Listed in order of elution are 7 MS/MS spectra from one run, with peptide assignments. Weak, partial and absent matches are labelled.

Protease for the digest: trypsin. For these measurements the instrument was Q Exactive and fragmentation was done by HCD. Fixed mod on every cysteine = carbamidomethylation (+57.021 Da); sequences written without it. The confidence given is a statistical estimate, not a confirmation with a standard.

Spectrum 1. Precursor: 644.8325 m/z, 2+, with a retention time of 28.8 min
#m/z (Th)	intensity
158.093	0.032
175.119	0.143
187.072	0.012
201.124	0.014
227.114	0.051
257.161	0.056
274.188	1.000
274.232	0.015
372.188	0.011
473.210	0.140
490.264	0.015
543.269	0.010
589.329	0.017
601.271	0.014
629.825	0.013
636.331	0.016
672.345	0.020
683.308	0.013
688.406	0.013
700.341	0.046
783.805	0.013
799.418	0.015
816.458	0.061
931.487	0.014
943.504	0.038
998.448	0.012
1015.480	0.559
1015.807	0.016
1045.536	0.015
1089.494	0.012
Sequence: SRNDQVVTDVR
Assignment confidence: confident
Modifications: none | Molecular formula: C51H89N19O20 | Matched intensity: 95%
Fragment assignments:
175.119  y1
274.188  y2
490.264  y4
589.329  y5
688.406  y6
816.458  y7
931.487  y8
1045.536  y9
473.210  b4
601.271  b5
700.341  b6
799.418  b7
1015.480  b9
158.093  y1-NH3
257.161  y2-NH3
372.188  y3-NH3
227.114  b2-NH3
683.308  b6-NH3
998.448  b9-NH3
672.345  a6
636.331  p-NH3++
201.124  int VT

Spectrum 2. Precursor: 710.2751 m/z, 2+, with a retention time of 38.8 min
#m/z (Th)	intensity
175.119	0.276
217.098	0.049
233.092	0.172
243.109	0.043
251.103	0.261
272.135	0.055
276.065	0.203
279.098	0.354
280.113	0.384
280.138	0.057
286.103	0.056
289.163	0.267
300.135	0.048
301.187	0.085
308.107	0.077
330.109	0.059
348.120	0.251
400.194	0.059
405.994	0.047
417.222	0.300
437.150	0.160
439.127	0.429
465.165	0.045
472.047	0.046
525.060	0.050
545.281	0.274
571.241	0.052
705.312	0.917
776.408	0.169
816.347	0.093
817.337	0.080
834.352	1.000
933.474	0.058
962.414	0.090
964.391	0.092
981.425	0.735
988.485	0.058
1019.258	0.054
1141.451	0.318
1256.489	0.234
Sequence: YDCFECQQNR
Assignment confidence: confident
Modifications: only the fixed ones | Molecular formula: C57H82N18O21S2 | Matched intensity: 82%
Fragment assignments:
175.119  y1
289.163  y2
417.222  y3
545.281  y4
705.312  y5
834.352  y6
981.425  y7
1141.451  y8
1256.489  y9
279.098  b2
439.127  b3
272.135  y2-NH3
400.194  y3-NH3
816.347  y6-H2O
817.337  y6-NH3
964.391  y7-NH3
251.103  a2
243.109  int QN
276.065  int DC
280.113  int CF-CO
308.107  int CF
437.150  int CFE

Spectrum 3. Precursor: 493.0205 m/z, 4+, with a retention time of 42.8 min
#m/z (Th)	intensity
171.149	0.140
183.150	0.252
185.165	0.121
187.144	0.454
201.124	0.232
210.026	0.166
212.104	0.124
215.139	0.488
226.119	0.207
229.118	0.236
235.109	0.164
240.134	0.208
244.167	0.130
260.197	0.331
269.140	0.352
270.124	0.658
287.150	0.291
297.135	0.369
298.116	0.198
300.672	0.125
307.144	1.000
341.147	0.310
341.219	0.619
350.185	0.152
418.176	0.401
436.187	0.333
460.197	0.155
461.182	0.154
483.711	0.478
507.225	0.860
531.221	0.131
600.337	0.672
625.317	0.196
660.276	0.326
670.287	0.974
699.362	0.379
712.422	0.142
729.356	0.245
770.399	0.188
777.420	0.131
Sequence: KVELEKDDLGNKPQDIK
Assignment confidence: possible
Fragment assignments:
260.197  y2
600.337  y5
300.672  y5++

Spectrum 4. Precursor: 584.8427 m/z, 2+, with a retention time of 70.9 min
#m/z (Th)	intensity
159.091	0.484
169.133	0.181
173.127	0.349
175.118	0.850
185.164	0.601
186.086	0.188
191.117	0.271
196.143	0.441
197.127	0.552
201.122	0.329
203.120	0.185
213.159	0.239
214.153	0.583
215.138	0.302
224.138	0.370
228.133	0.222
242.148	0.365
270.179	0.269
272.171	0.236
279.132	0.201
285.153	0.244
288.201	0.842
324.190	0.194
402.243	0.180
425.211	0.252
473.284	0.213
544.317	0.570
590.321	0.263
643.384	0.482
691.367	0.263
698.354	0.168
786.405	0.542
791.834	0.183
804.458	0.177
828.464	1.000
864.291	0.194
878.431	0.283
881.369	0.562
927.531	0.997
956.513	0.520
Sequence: QLVGQVAANIR
Assignment confidence: confident
Modifications: none | Molecular formula: C50H89N17O15 | Matched intensity: 55%
Fragment assignments:
175.118  y1
288.201  y2
402.243  y3
473.284  y4
544.317  y5
643.384  y6
828.464  y8
927.531  y9
242.148  b2
224.138  b2-H2O
324.190  b3-NH3
214.153  a2
185.164  int LV-CO
186.086  int GQ
213.159  int LV
228.133  int QV
270.179  int LVG
285.153  int VGQ

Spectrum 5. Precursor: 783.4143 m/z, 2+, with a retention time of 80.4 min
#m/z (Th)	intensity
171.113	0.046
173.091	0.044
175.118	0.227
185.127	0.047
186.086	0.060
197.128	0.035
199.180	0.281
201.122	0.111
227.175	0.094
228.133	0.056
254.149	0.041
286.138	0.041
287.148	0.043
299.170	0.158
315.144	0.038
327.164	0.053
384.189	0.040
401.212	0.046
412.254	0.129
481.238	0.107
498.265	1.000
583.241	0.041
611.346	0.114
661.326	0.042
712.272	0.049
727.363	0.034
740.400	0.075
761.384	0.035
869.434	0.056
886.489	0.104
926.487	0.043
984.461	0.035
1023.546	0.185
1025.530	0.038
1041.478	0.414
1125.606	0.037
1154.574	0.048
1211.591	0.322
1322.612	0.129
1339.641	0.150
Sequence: LIQGLGDEEIPPER
Assignment confidence: confident
Modifications: none | Molecular formula: C68H112N18O24 | Matched intensity: 79%
Fragment assignments:
175.118  y1
401.212  y3
498.265  y4
611.346  y5
740.400  y6
869.434  y7
984.461  y8
1041.478  y9
1154.574  y10
1211.591  y11
1339.641  y12
227.175  b2
412.254  b4
384.189  y3-NH3
481.238  y4-NH3
1322.612  y12-NH3
661.326  y12-H2O++
199.180  a2
171.113  int GL
186.086  int QG
228.133  int GLG
286.138  int LGD
299.170  int IQG

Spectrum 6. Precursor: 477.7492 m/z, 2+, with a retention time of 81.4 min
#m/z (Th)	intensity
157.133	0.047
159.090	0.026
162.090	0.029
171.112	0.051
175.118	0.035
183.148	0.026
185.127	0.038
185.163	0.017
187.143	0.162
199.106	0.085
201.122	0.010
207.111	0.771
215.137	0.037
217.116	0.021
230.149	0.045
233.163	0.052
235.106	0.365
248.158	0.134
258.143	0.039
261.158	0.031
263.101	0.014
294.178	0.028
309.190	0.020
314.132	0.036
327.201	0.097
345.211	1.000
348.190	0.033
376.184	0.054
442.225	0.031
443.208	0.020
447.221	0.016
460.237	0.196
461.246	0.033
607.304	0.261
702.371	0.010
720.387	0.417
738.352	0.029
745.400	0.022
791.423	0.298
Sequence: YALFDPTK
Assignment confidence: confident
Modifications: none | Molecular formula: C46H67N9O13 | Matched intensity: 88%
Fragment assignments:
248.158  y2
345.211  y3
460.237  y4
607.304  y5
720.387  y6
791.423  y7
235.106  b2
348.190  b3
230.149  y2-H2O
327.201  y3-H2O
442.225  y4-H2O
443.208  y4-NH3
702.371  y6-H2O
207.111  a2
157.133  int AL-CO
171.112  int PT-CO
185.127  int AL
199.106  int PT
233.163  int LF-CO
261.158  int LF
263.101  int FD
314.132  int DPT
376.184  int LFD
447.221  int ALFD

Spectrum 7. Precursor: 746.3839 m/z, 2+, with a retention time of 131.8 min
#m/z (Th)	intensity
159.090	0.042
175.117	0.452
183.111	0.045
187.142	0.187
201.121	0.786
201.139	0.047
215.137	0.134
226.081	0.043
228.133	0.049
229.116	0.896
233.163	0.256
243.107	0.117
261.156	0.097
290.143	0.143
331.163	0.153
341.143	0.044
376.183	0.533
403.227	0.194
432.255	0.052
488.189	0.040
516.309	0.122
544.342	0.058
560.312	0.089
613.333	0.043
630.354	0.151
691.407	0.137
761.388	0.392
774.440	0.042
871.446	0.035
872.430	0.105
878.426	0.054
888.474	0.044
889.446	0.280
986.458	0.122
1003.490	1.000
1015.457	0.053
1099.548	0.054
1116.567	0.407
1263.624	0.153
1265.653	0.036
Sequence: DLFINQMNLLDR
Assignment confidence: confident
Modifications: none | Molecular formula: C65H106N18O20S | Matched intensity: 81%
Fragment assignments:
175.117  y1
290.143  y2
403.227  y3
516.309  y4
630.354  y5
761.388  y6
889.446  y7
1003.490  y8
1116.567  y9
229.116  b2
376.183  b3
872.430  y7-NH3
986.458  y8-NH3
1099.548  y9-NH3
201.121  a2
228.133  int IN
233.163  int LF-CO
243.107  int NQ
261.156  int LF
488.189  int NQMN